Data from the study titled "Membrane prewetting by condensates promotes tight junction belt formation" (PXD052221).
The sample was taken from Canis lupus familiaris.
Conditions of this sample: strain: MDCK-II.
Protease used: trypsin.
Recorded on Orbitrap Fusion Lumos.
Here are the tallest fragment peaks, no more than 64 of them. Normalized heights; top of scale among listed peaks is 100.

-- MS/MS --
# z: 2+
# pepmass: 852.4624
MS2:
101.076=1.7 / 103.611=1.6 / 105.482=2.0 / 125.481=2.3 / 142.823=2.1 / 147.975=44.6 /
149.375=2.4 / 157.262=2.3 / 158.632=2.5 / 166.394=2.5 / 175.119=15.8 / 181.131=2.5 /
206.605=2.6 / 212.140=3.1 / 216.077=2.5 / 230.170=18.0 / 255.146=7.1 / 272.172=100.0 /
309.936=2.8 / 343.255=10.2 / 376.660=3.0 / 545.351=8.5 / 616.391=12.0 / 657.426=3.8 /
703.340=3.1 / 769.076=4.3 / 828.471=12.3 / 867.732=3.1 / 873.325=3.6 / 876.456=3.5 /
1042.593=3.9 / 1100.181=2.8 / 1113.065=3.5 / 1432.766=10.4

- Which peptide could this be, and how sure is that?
  (+229.16)-LTTAPDLTAFGDPR - 99%

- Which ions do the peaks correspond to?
  m/z 272.17: y2
m/z 230.17: tag ion
m/z 175.12: y1
m/z 828.47: b6
m/z 616.39: b4
m/z 1432.77: b12
m/z 343.26: b1
m/z 545.35: b3
m/z 255.15: y2-NH3
m/z 1042.59: b8
m/z 876.46: y8

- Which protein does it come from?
  RUNX family transcription factor 1 (A0A8C0PUQ8), residues 321 to 334 (not unique: other genes encoding it, 3).

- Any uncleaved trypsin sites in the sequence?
  No missed sites.

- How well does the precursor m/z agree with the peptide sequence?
  Against the calculated m/z of 852.4619, the error is +0.6 ppm.